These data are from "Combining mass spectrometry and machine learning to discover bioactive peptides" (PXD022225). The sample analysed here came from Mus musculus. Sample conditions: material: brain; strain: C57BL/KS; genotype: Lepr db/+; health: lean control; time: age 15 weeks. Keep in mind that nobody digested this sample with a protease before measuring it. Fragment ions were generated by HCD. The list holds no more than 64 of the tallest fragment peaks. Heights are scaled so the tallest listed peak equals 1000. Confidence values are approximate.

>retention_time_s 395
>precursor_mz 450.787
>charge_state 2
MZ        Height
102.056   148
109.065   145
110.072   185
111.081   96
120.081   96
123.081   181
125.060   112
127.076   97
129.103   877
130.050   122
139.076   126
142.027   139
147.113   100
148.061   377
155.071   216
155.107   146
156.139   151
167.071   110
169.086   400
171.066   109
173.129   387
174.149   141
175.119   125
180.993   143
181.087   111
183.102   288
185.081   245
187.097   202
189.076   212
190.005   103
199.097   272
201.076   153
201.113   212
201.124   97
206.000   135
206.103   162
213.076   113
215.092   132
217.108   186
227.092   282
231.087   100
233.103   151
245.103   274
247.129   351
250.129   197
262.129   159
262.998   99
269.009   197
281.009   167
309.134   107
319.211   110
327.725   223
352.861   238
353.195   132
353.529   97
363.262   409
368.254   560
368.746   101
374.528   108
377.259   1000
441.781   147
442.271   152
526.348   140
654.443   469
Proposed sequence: KARGIKVE (85%)
Theoretical neutral mass: 899.5553 Da | Explained intensity: 29% | Bond coverage: 3 of 7 | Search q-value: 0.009
Peaks accounted for: 377.259 is b7++, 368.254 is b7-H2O++, 654.443 is b6, 148.061 is y1, 247.129 is y2, 327.725 is b6++, 442.271 is parent-NH3++, 102.056 is imm(E), 441.781 is parent-H2O++, 526.348 is b5, 130.050 is y1-H2O, 319.211 is b6-NH3++, 368.746 is b7-NH3++